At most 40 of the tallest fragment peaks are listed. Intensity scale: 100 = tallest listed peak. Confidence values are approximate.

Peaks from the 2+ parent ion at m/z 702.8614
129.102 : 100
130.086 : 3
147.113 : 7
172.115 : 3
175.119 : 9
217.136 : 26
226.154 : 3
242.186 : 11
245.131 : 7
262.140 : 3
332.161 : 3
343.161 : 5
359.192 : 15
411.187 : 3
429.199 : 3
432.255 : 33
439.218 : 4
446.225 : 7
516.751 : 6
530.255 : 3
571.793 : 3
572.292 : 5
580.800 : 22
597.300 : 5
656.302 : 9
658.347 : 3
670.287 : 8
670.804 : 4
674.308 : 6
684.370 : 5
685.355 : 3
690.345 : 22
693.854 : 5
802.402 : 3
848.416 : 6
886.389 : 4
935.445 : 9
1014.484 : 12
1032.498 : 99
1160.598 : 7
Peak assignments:
y1 147.113
y2 262.140
y3 359.192
y4 446.225
y6 690.345
y8 848.416
y9 935.445
y10 1032.498
y10^2 516.751
y11 1160.598
y11^2 580.800
b2 245.131
b11^2 572.292
y1-H2O 129.102
y1-NH3 130.086
y4-NH3 429.199
y10-H2O 1014.484
y11-H2O^2 571.793
b6-NH3 597.300
a2 217.136
precursor-H2O^2 693.854
int. KP 226.154
int. LK 242.186
int. PFS 332.161
int. PSGT 343.161
Ranked matches:
1. MLKPSGTPFSPDK (prob. 0.99)
Formula: C63H101N15O19S
Monoisotopic mass: 1403.7119 Da
Error: -2.6 ppm
Share of listed intensity explained: 80%
Stretches of unproven order: M1-L2, G6-T7, P8-F9

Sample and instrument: Conditions of this sample: run type: standard. Fragmentation = HCD. These are synthetic peptides, not a digest.